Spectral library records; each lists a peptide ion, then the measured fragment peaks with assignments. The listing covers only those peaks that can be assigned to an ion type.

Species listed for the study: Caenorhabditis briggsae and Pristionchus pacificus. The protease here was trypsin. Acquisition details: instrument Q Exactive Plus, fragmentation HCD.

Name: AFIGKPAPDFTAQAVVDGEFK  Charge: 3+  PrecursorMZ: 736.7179
173.092 110 int(TA)
186.124 290 int(GK)
191.118 829 a2+
200.103 280 int(AQ)
219.113 859 b2+
294.181 349 y2+
299.207 121 int(IGK)
332.197 202 b3+
480.246 418 y4+
487.750 181 y9-H2O++
517.312 135 b5+
564.295 324 b11-H2O++
573.303 150 b11++
595.271 402 y5+
599.819 143 b12-H2O++
685.401 271 b7+
694.341 805 y6+
708.372 175 b14++
793.410 924 y7+
864.447 999 y8+
897.483 264 b9+
975.484 296 y9-NH3+
992.506 544 y9+
995.518 177 y19++
1044.552 293 b10+
1063.544 292 y10+
1127.596 126 b11-H2O+
1145.603 156 b11+
1216.637 212 b12+
Posterior probability: 99%

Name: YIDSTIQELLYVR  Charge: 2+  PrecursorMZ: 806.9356
136.076 652 imm(Y)
175.119 180 y1+
197.129 23 int(TI-H2O)
201.124 55 int(ID-CO)
215.139 42 int(TI)
229.118 42 int(ID)
249.160 999 a2+
274.188 97 y2+
277.155 276 b2+
392.182 215 b3+
417.199 34 int(IDST)
437.252 222 y3+
461.201 32 b4-H2O+
479.215 29 b4+
550.336 119 y4+
562.250 78 b5-H2O+
580.261 52 b5+
663.422 135 y5+
675.340 28 b6-H2O+
693.354 25 b6+
792.463 182 y6+
903.496 44 y7-NH3+
920.523 474 y7+
950.451 27 b8+
1033.607 294 y8+
1063.534 32 b9+
1134.654 172 y9+
1221.687 199 y10+
1318.698 38 y11-H2O+
1319.686 45 y11-NH3+
1336.713 757 y11+
1449.798 25 y12+
Posterior probability: 99%

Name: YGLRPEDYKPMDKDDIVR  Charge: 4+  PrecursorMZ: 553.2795
175.119 226 y1+
221.092 120 b2+
387.272 189 y3+
460.571 321 y11+++
502.301 134 y4+
544.774 999 y9++
617.326 264 y5+
683.015 899 y17+++
831.400 571 b7+
860.439 139 y7+
994.461 150 b8+
1088.533 174 y9+
Posterior probability: 99%

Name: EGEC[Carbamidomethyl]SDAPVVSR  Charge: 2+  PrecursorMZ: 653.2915
102.056 169 a1+
133.043 324 imm(C(cam))
169.061 134 b2-H2O+
175.119 125 y1+
187.071 161 b2+
248.071 52 int(C[Carbamidomethyl]S)
262.151 407 y2+
290.080 85 int(EC[Carbamidomethyl])
298.103 258 b3-H2O+
316.112 134 b3+
361.220 218 y3+
363.097 70 int(C[Carbamidomethyl]SD)
434.136 42 int(GEC[Carbamidomethyl]S)
458.135 229 b4-H2O+
460.288 63 y4+
476.145 47 b4+
495.737 144 y9++
545.168 55 b5-H2O+
557.341 999 y5+
628.377 461 y6+
660.195 128 b6-H2O+
731.230 81 b7-H2O+
743.405 509 y7+
812.426 61 y8-H2O+
830.437 642 y8+
990.468 315 y9+
Posterior probability: 99%

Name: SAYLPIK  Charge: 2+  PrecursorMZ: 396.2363
60.045 227 a1+
70.066 107 imm(P)
84.081 40 imm(K-NH3)
86.097 229 imm(L/I)
129.102 75 y1-H2O+
130.087 47 y1-NH3+
131.082 999 a2+
136.076 383 imm(Y)
147.113 192 y1+
159.077 434 b2+
183.149 90 int(LP-CO)
207.113 45 int(AY-CO)
211.144 106 int(LP)
235.106 29 int(AY)
249.160 79 int(YL-CO)
260.197 32 y2+
277.155 53 int(YL)
317.203 15 y5++
322.140 64 b3+
339.240 25 y3-H2O+
357.250 547 y3+
374.206 35 int(YLP)
387.232 17 precursor-H2O++
470.334 127 y4+
633.397 296 y5+
704.436 53 y6+
Posterior probability: 99%